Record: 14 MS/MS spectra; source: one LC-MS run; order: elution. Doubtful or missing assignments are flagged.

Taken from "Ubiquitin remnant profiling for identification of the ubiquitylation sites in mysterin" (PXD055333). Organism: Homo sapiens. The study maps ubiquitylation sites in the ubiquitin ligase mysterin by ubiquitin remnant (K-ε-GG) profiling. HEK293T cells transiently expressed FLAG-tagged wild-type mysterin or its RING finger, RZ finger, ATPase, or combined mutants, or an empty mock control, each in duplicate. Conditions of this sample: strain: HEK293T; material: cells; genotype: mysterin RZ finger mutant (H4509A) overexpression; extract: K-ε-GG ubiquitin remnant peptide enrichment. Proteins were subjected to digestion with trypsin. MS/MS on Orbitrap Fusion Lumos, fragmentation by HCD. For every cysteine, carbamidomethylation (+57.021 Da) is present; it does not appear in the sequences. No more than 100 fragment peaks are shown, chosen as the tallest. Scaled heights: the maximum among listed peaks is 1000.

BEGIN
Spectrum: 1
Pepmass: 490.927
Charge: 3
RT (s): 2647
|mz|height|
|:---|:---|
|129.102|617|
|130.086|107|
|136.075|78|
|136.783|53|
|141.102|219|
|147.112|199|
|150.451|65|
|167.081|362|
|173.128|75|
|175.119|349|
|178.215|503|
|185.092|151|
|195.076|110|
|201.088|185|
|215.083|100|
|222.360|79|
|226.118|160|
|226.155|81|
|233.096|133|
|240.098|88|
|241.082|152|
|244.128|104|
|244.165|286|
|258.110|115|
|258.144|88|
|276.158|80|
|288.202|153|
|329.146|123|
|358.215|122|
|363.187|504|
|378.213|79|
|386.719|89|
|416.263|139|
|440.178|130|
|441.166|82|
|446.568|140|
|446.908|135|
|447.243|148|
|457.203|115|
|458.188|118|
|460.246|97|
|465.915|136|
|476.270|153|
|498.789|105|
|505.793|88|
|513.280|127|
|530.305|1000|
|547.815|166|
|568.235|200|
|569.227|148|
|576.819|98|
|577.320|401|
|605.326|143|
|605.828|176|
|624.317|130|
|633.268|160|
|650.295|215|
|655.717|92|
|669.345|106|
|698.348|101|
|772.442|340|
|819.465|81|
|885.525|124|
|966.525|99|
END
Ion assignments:
175.119  y1 +R
288.202  y2 +I
416.263  y3 +Q
530.305  y4 +N
772.442  y5 +K[GG]
885.525  y6 +L
258.110  b2 +QE
329.146  b3 +A
458.188  b4 +E
513.280  y4-17
378.213  y5-17^2+
240.098  b2-18
241.082  b2-17
440.178  b4-18
441.166  b4-17
568.235  b5-18
Peptide matches: {"QEAEQLK[GG]NQIR": "99%"}
Calculated mass: 1469.7587 Da
Stretches of unproven order: Q1-E2

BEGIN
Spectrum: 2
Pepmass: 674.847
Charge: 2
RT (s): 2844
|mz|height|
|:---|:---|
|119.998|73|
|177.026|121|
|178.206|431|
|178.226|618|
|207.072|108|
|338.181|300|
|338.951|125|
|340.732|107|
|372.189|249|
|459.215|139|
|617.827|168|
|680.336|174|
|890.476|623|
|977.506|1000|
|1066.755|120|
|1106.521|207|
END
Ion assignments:
338.181  y2 +YR
680.336  y5 +LND
890.476  y7 +PL
977.506  y8 +S
372.189  b2 +K[GG]E
459.215  b3 +S
Peptide matches: {"K[GG]ESPLLNDYR": "90%"}
Calculated mass: 1347.6783 Da
Stretches of unproven order: K1-E2, P4-L5, L6-D8, Y9-R10

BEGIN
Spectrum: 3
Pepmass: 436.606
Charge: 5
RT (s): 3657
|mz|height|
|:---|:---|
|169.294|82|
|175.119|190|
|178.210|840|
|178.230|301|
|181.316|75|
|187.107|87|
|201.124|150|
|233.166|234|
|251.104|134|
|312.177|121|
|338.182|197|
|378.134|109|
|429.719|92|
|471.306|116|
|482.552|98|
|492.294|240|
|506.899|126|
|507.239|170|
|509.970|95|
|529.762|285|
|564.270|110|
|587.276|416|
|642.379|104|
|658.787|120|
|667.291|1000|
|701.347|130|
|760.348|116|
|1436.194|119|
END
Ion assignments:
175.119  y1 +R
312.177  y2 +H
429.719  y6^2+
529.762  y8^2+ +AE
587.276  y9^2+ +D
667.291  y10^2+ +C
658.787  y10-17^2+
233.166  a2
Peptide matches: {"LFDDLK[GG]CDAERENFHR": "90%"}
Calculated mass: 2177.9912 Da
Stretches of unproven order: L1-K6, A9-E10, R11-F14

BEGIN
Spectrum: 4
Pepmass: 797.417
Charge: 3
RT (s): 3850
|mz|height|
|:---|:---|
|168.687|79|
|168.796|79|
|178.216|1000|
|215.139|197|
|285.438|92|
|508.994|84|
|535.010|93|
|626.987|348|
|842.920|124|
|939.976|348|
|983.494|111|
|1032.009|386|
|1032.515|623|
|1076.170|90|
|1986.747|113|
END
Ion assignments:
842.920  y13^2+
939.976  y15^2+ +PP
983.494  y16^2+ +S
1032.009  y17^2+ +P
215.139  b2 +TL
1032.515  y17^2+ M+1
Peptide matches: {"TLIPSPPPRPK[GG]NPVFDDEEK": "75%", "TLIPSPPPRPKNPVFDDEEK[GG]": "10%"}
Localization is not certain.

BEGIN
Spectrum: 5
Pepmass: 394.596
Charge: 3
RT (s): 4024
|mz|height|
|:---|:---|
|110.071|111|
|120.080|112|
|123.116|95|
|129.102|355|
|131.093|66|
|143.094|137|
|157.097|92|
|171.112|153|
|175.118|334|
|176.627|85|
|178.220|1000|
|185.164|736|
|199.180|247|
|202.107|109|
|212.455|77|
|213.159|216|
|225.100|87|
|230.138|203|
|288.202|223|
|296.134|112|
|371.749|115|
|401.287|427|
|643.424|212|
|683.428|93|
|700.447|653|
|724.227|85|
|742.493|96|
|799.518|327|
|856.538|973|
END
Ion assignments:
175.118  y1 +R
288.202  y2 +L
401.287  y3 +L
643.424  y4 +K[GG]
700.447  y5 +G
799.518  y6 +V
856.538  y7 +G
213.159  b2 +VL
683.428  y5-17
185.164  a2
129.102  int GV-28
157.097  int GV
171.112  int IG
Peptide matches: {"VLIGVGK[GG]LLR": "99%"}
Calculated mass: 1180.7656 Da
Stretches of unproven order: V1-L2

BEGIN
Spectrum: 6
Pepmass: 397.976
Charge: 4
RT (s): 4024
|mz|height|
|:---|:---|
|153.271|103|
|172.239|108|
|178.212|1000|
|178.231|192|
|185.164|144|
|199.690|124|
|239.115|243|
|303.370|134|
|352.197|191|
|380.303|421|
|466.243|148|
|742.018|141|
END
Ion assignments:
239.115  b2 +TH
352.197  b3 +L
Peptide matches: {"THLQHLRWK[GG]GAK": "50%", "THLQHLRWKGAK[GG]": "10%", "another sequence or form": "40%"}
Localization is not certain.

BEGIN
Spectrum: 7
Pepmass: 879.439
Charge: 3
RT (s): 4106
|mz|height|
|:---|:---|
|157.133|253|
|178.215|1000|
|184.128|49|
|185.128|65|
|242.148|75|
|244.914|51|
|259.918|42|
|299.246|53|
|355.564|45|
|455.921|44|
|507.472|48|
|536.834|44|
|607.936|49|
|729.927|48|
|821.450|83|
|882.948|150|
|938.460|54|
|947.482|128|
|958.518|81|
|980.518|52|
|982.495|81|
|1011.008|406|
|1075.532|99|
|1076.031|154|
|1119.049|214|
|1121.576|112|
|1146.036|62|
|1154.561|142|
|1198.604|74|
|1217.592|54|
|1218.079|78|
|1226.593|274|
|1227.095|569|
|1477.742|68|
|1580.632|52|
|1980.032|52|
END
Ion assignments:
821.450  y6
958.518  y7 +H
1121.576  y8 +Y
1477.742  y11 +QEV
882.948  y14^2+ +SSL
982.495  y16^2+ +AQ
1011.008  y17^2+ +G
1075.532  y18^2+ +E
1119.049  y19^2+ +S
1154.561  y20^2+ +A
1226.593  y22^2+ +GS
185.128  b2 +AI
242.148  b3 +G
938.460  y15-17^2+
1146.036  y20-17^2+
1217.592  y22-18^2+
1218.079  y22-17^2+
157.133  a2
1076.031  y18^2+ M+1
1227.095  y22^2+ M+1
Peptide matches: {"AIGSASEGAQSSLQEVYHK[GG]SMTLK": "95%", "AIGSASEGAQSSLQEVYHKSMTLK[GG]": "5%"}
Localization is not certain.
Calculated mass: 2635.2912 Da
Stretches of unproven order: A1-I2, A9-Q10, S11-L13, Q14-V16, K19-K24

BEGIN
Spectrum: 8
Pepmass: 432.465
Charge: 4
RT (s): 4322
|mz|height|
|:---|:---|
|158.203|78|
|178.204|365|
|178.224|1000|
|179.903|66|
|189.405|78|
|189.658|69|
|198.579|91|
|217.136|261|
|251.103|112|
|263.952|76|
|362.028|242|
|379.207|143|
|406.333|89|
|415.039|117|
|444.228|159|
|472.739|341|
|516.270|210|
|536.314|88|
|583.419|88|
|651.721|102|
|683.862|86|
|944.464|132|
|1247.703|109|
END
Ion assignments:
379.207  y3 +GFR
516.270  y4 +H
944.464  y7 +ADK[GG]
472.739  y7^2+
217.136  a2
Peptide matches: {"MLFDYLADK[GG]HGFR": "90%"}
Calculated mass: 1725.8297 Da
Stretches of unproven order: M1-L6, A7-K9, G11-R13

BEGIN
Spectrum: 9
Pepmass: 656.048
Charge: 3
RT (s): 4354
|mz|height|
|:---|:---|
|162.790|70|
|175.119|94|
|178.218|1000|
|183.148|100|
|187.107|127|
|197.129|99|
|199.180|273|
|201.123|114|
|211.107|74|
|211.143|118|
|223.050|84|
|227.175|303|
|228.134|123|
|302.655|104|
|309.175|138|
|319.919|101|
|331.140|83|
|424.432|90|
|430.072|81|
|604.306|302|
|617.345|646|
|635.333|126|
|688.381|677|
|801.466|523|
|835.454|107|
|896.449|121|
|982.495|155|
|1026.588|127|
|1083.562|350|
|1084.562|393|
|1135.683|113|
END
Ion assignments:
175.119  y1 +R
617.345  y5
309.175  y5^2+
688.381  y6 +A
801.466  y7 +I
227.175  b2 +LL
199.180  a2
Peptide matches: {"LLIQQNK[GG]NVIAPLMTR": "90%"}
Calculated mass: 1965.1194 Da
Stretches of unproven order: I3-V9, P12-T15

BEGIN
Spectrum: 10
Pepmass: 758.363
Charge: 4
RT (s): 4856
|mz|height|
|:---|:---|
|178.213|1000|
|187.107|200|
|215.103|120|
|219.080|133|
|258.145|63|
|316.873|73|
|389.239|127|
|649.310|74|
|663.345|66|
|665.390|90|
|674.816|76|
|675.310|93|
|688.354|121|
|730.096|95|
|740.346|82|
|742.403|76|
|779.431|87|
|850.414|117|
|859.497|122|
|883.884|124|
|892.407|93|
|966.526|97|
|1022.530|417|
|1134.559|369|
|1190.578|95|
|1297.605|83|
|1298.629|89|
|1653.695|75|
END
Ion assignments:
389.239  y3 +LEK
665.390  y5 +YI
779.431  y6 +N
1022.530  y8 +GW
215.103  b2 +DV
883.884  b14^2+
258.145  y2-18
688.354  y10-18^2+
187.107  a2
Peptide matches: {"DVYKEHFQDDVFNEK[GG]GWNYILEK": "85%", "another sequence or form": "15%"}
Calculated mass: 3029.4196 Da
Stretches of unproven order: D1-V2, Y3-E14, G16-W17, Y19-I20, L21-K23

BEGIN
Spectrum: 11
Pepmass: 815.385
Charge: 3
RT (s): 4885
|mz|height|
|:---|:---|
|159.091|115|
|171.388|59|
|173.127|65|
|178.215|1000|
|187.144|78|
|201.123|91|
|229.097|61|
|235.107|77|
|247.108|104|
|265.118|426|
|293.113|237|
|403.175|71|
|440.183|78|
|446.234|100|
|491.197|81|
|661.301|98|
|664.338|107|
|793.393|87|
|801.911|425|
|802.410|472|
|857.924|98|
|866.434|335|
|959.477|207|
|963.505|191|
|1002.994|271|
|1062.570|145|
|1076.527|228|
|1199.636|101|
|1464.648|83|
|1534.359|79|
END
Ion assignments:
446.234  y4
664.338  y6 +AF
963.505  y8 +GK[GG]
1062.570  y9 +V
1199.636  y10 +H
801.911  y14^2+
866.434  y15^2+ +E
959.477  y16^2+ +W
1002.994  y17^2+ +S
1076.527  y18^2+ +F
293.113  b2 +EY
440.183  b3 +F
793.393  y14-17^2+
857.924  y15-17^2+
1464.648  b12-17
265.118  a2
235.107  int FS
159.091  imm. W
802.410  y14^2+ M+1
Peptide matches: {"EYFSWEGAFQHVGK[GG]AFNQGK": "98%"}
Calculated mass: 2443.1345 Da
Stretches of unproven order: E1-Y2, G7-Q10, G13-K14, A15-F16, N17-K20

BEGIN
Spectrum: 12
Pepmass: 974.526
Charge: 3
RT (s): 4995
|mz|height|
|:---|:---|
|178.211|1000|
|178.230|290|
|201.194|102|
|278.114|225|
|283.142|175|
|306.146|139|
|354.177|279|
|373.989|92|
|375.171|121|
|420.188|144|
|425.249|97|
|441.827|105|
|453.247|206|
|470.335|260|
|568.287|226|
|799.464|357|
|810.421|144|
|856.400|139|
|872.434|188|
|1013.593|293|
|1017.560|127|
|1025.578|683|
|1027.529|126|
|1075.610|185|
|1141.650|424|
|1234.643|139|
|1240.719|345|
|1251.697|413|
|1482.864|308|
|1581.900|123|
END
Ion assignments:
470.335  y4
799.464  y7 +SNQ
1013.593  y9 +TL
1141.650  y10 +Q
1240.719  y11 +V
1482.864  y12 +K[GG]
1025.578  y17^2+
1251.697  y22^2+
306.146  b3 +AAY
420.188  b4 +N
872.434  b9
278.114  int YN
283.142  int PGQ
354.177  int PGQA
453.247  int NQPL
568.287  int PWNAV
Peptide matches: {"AAYNPGQAVPWNAVK[GG]VQTLSNQPLLK": "90%"}
Calculated mass: 2920.5559 Da
Stretches of unproven order: A1-Y3, P5-V9, P10-V14, T18-L19, S20-Q22, P23-K26

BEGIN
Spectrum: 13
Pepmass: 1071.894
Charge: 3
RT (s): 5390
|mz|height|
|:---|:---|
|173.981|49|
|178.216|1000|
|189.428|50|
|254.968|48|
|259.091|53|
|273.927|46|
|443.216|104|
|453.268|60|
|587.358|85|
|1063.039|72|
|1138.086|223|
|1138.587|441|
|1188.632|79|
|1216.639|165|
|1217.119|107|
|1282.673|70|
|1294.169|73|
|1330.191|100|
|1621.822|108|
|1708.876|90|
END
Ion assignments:
587.358  y5
1621.822  y14
1708.876  y15 +S
1138.086  y20^2+
1294.169  y24^2+
443.216  b4
1138.587  y20^2+ M+1
Peptide matches: {"AIEEIAGVGVPELINSPK[GG]DASSSTFPTLTR": "60%", "another sequence or form": "40%"}

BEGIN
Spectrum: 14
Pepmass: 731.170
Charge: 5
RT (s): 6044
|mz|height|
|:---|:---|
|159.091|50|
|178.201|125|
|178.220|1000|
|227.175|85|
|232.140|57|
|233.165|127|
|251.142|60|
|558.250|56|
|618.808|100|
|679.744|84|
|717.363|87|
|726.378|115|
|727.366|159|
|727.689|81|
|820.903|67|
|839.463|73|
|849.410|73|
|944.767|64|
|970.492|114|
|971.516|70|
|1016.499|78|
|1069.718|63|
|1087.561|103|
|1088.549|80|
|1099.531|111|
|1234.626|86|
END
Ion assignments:
726.378  y6
839.463  y7 +L
970.492  y8 +M
820.903  y14^2+
233.165  a2
Peptide matches: {"FLPEFPSCSLLK[GG]ELHVGENQIEMLEAEHLK": "60%", "another sequence or form": "40%"}